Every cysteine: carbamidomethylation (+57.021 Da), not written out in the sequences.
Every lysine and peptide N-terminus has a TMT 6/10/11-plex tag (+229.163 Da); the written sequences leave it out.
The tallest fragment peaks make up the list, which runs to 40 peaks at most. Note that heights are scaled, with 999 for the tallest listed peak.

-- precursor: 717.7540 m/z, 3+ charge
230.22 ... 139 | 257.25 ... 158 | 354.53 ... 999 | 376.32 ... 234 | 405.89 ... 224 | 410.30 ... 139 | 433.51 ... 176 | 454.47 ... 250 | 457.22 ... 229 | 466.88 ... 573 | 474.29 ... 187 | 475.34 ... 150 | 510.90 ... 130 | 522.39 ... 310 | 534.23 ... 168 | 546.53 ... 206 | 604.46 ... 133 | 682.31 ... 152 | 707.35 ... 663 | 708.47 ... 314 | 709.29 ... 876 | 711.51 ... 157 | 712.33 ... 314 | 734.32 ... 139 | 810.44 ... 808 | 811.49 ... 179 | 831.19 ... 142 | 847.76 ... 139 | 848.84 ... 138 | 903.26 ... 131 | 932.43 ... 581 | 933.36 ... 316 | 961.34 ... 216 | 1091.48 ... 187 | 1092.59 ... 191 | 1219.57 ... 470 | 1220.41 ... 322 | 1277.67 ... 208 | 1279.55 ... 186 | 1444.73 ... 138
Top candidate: VQPQQPLAQPQPPHK 0.99
PTMs: only the fixed ones; Formula: C92[13C]8H161N25[15N]2O25
Identified fragments:
ion	m/z
y1	376.32
y2++	257.25
y4	707.35
y6	932.43
y6++	466.88
y13++	847.76
b2	457.22
b4	682.31
b5	810.44
b5++	405.89
b7++	510.90
b8	1091.48
b8++	546.53
b9	1219.57
b11	1444.73
y7+++ or y4++	354.53
y4 isotope	708.47
b5 isotope	811.49
y6 isotope	933.36
b9 isotope	1220.41

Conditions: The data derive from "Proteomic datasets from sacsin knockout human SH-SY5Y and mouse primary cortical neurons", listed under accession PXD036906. The specimen is from Mus musculus. The sample was digested using trypsin. Fragment ions were generated by CID. Fragments were measured at unit resolution, so match them within 0.5 m/z.